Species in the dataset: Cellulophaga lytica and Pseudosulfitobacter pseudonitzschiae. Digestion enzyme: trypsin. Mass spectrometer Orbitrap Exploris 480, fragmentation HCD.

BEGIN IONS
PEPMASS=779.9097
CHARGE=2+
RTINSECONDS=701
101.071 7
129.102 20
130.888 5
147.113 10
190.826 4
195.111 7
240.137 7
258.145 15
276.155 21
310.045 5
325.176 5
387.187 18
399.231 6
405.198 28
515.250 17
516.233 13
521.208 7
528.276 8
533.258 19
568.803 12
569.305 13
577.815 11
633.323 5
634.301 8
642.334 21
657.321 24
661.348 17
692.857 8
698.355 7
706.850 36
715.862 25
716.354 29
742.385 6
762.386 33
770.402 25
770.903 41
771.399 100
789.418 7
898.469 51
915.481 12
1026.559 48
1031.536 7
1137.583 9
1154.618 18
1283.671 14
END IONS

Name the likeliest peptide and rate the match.
RLEEELQKQEEK - 0.99

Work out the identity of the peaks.
101.071 imm Q; 129.102 y(1)-18; 147.113 y(1); 258.145 y(2)-18; 276.155 y(2); 387.187 y(3)-18; 399.231 b(3); 405.198 y(3); 515.250 y(4)-18; 516.233 y(4)-17; 528.276 b(4); 533.258 y(4); 568.803 b(9)-18^2; 569.305 b(9)-17^2; 577.815 b(9)^2; 633.323 b(10)-18^2; 642.334 b(10)^2; 657.321 b(5); 661.348 y(5); 692.857 y(11)-18^2; 706.850 b(11)^2; 770.402 b(6); 770.903 precursor-18^2; 771.399 precursor-17^2; 789.418 y(6); 898.469 b(7); 1026.559 b(8); 1031.536 y(8); 1137.583 b(9)-17; 1154.618 b(9); 1283.671 b(10)

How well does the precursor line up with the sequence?
The deviation from the calculated m/z of 779.9072 is +3.2 ppm.

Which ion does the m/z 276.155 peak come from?
m/z 276.155 is due to y(2), that is, the last 2 residues (EK), charge 1+.

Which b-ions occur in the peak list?
b3, b4, b5, b6, b7, b8, b9, b10 and b11.

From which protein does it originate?
histidine kinase (Celly_1787, F0RBX6, Cellulophaga lytica), residues 167 to 178.